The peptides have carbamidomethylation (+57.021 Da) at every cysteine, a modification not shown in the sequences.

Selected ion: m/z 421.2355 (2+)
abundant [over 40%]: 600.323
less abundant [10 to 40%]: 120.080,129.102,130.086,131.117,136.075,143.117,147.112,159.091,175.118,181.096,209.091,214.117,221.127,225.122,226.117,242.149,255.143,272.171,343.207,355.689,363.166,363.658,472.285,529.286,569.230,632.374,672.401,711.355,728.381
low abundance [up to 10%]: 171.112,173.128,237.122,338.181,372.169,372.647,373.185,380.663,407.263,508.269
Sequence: LQAWAPR
Confidence: very high, 99%
Not ruled out: none in contention
PTMs: none
Mass error: -5.0 ppm
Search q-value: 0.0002
From protein: Junctional sarcoplasmic reticulum protein 1 (Jsrp1, Q3MI48)
Location: 308-314
Protein's organism: Mus musculus
Interpreted peaks:
imm(W) 159.091
y1+ 175.118
b2-NH3+ 225.122
b2+ 242.149
y2-NH3+ 255.143
y2+ 272.171
y3+ 343.207
y4+ 529.286
y5+ 600.323
y6-NH3+ 711.355
y6+ 728.381

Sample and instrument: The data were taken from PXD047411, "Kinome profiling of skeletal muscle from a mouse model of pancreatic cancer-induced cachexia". Biological source: Mus musculus. Sample conditions: strain: C57BL/6J; material: quadriceps muscle; extract: multiplexed kinase inhibitor bead enrichment. Digestion: trypsin. Fragmentation was carried out by HCD, with Q Exactive HF as the instrument.